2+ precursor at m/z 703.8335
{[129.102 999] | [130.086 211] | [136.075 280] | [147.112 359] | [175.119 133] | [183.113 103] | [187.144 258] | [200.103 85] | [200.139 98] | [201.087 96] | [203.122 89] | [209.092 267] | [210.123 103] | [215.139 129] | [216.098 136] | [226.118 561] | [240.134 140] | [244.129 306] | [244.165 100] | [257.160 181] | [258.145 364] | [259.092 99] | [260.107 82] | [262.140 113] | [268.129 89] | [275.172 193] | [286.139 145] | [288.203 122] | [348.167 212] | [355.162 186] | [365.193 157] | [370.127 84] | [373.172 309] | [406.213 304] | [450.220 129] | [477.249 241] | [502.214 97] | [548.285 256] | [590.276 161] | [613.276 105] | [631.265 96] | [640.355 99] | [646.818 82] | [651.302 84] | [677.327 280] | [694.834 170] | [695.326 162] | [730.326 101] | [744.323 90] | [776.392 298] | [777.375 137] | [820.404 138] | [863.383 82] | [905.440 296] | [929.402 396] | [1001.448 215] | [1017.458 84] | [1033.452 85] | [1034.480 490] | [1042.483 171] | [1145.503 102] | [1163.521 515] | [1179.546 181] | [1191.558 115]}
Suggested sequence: DKEEEVEAAMQK
Confidence in the match: probable, 90%
Could also be: none in contention
Mods: none; Error: +9.2 ppm; Intensity explained: 58%; Bond coverage: 10 of 11; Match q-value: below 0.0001; Species: Zalophus californianus; Precursor neutral mass: 1405.652 Da; Order taken from the database: D1-K2
Peak labels:
129.102	y1-H2O
130.086	y1-NH3
147.112	y1
201.087	int EA
226.118	b2-H2O
244.129	b2
257.160	y2-H2O
258.145	y2-NH3
259.092	int EE
260.107	int MQ
275.172	y2
355.162	b3-H2O
373.172	b3
406.213	y3
477.249	y4
502.214	b4
548.285	y5
631.265	b5
677.327	y6
730.326	b6
776.392	y7
905.440	y8
1001.448	b9
1017.458	y9-NH3
1034.480	y9
1145.503	y10-H2O
1163.521	y10

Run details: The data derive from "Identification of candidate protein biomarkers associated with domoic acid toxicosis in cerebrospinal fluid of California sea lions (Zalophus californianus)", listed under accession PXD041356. Species of origin: Zalophus californianus. The sample: material: cerebrospinal fluid; setting: stranded animals in rehabilitation, collected post-mortem. Proteins were digested with trypsin. Instrument: Orbitrap Fusion Lumos.